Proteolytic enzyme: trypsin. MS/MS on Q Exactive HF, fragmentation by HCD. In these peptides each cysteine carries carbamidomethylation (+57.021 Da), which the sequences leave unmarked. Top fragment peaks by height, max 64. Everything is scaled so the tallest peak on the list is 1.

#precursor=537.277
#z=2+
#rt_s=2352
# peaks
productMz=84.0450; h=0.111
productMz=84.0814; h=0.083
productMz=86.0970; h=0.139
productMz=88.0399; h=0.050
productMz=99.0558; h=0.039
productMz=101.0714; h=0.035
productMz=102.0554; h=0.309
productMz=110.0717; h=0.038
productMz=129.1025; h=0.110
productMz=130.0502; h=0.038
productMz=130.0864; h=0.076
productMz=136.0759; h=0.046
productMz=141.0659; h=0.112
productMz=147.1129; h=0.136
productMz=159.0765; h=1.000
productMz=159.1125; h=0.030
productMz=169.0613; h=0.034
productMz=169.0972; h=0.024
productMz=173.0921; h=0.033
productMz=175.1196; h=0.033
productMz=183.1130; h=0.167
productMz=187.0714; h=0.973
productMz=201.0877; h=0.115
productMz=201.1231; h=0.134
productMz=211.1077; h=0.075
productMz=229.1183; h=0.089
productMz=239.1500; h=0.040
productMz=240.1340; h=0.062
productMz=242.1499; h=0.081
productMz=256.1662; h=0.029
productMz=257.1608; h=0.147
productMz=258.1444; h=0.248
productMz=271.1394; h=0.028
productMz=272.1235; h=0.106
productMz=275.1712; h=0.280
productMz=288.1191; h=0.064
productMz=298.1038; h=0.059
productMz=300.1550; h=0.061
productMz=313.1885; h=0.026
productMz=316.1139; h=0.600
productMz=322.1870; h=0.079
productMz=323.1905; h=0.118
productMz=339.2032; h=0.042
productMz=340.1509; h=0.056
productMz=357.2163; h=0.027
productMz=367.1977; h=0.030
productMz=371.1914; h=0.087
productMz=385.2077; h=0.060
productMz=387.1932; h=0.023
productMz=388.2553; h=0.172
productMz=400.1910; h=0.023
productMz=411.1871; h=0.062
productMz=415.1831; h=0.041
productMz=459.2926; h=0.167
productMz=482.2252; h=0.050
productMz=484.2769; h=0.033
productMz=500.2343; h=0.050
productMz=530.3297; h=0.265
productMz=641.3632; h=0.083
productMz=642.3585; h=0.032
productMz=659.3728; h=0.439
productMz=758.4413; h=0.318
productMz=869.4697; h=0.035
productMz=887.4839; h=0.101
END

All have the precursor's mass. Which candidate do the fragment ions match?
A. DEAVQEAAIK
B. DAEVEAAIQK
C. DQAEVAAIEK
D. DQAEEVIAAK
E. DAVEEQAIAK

B - DAEVEAAIQK.

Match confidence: 0.99
What each peak is: 147.11 y1, 275.17 y2, 388.26 y3, 459.29 y4, 530.33 y5, 659.37 y6, 758.44 y7, 887.48 y8, 187.07 b2, 316.11 b3, 415.18 b4, 129.10 y1-H2O, 130.09 y1-NH3, 257.16 y2-H2O, 258.14 y2-NH3, 641.36 y6-H2O, 869.47 y8-H2O, 169.06 b2-H2O, 298.10 b3-H2O, 88.04 a1, 159.08 a2, 288.12 a3, 173.09 AE-CO internal, 201.09 AE internal, 201.12 EV-CO internal, 211.11 EV-H2O internal, 229.12 EV internal, 242.15 IQ internal, 256.17 AAI internal, 272.12 EAA internal, 300.16 AEV internal, 313.19 AIQ internal, 371.19 VEAA internal, 385.21 EAAI internal, 84.05 imm(E-H2O), 84.08 imm(K-NH3), 86.10 imm(L/I), 101.07 imm(Q), 102.06 imm(E)